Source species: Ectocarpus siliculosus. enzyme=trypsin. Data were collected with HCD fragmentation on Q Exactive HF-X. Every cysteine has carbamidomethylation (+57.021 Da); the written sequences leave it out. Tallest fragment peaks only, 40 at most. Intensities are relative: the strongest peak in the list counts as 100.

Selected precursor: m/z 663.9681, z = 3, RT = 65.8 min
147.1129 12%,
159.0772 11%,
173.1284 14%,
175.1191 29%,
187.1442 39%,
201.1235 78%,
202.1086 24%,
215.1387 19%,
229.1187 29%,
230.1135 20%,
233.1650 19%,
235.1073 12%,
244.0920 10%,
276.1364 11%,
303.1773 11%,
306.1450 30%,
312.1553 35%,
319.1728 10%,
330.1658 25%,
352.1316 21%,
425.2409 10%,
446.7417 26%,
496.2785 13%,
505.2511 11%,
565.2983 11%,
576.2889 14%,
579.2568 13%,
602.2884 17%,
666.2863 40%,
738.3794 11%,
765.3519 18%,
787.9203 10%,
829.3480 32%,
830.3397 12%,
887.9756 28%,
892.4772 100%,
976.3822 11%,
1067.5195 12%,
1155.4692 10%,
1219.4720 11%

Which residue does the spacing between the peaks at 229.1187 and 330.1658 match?
With a residue mass of 101.0477, threonine (T) matches the gap of 101.0471.

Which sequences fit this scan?
- DLTLTGAVDQM(+15.99)YSEM(+15.99)AGR: confident, 99%

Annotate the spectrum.
175.1191 → y1
303.1773 → y3
579.2568 → y5
666.2863 → y6
829.3480 → y7
976.3822 → y8
1219.4720 → y10
229.1187 → b2
330.1658 → b3
602.2884 → y6-CH4SO
765.3519 → y7-CH4SO
1155.4692 → y10-CH4SO
312.1553 → b3-H2O
425.2409 → b4-H2O
201.1235 → a2
230.1135 → int. TGA